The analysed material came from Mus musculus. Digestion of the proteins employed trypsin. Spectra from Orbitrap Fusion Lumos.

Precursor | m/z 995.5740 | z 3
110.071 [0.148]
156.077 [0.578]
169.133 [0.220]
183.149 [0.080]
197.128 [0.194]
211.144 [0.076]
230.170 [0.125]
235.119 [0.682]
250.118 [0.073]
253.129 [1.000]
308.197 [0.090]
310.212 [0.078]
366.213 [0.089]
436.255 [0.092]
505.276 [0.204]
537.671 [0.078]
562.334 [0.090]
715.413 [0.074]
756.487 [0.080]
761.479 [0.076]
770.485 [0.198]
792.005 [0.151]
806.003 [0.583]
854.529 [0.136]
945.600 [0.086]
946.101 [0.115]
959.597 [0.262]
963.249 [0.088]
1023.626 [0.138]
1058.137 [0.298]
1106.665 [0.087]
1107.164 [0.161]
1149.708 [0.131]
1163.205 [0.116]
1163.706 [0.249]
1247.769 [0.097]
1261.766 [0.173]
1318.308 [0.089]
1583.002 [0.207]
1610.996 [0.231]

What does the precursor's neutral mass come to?
2983.700 Da, i.e. (m/z − 1.00728) × 3.

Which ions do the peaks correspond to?
156.08 is y1; 253.13 is y2; 366.21 is y3; 562.33 is y5; 770.49 is b10++; 1611.00 is b11; 806.00 is b11++; 854.53 is b12++; 959.60 is b14++; 1023.63 is b15++; 235.12 is y2-H2O; 761.48 is b10-H2O++; 1058.14 is b16-H3PO4++; 1106.67 is b17-H3PO4++; 1163.21 is b18-H3PO4++; 1583.00 is a11; 169.13 is internal PV-CO; 183.15 is internal PI-CO; 197.13 is internal PV; 211.14 is internal PI; 308.20 is internal PIP; 310.21 is internal LPV; 436.26 is internal PPIQ; 110.07 is immonium H; 230.17 is intact tag; 1107.16 is b17-H3PO4++ M+1; 1163.71 is b18-H3PO4++ M+1

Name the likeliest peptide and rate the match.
{"[TMT6plex]-SK[TMT6plex]RPIPISTTAPPIQS[Phospho]PLPVIPH": "99%"}

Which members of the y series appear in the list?
y1, y2, y3 and y5.